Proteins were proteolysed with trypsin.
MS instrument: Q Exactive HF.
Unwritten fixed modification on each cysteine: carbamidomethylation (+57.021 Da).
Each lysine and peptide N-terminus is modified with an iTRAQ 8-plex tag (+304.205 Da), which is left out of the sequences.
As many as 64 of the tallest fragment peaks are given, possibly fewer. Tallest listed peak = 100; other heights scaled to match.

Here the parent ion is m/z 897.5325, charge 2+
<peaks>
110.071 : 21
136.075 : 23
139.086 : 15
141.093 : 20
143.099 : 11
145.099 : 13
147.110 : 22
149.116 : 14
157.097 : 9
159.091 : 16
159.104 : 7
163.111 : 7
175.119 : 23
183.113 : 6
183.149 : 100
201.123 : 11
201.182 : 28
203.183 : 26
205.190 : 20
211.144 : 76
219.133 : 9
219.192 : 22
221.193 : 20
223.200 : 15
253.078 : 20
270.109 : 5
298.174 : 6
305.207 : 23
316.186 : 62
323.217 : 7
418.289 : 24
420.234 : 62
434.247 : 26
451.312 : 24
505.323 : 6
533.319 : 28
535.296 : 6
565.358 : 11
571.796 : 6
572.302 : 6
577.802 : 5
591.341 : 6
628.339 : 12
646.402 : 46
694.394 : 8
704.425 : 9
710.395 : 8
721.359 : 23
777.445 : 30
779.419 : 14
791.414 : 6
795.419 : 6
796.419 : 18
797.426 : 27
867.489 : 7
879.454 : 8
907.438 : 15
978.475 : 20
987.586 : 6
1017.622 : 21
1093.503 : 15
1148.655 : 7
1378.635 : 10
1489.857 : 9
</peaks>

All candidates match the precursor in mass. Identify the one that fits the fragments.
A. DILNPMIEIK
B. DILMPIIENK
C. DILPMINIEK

Answer: B
The number of matched b and y ions is 5 for A, 10 for B and 6 for C.

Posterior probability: 99%
Identified fragments:
- 420.234: b(1)
- 451.312: y(1)
- 505.323: a(2)
- 533.319: b(2)
- 565.358: y(2)
- 646.402: b(3)
- 694.394: y(3)
- 777.445: b(4)
- 987.586: b(6)
- 1017.622: y(6)
- 1148.655: y(7)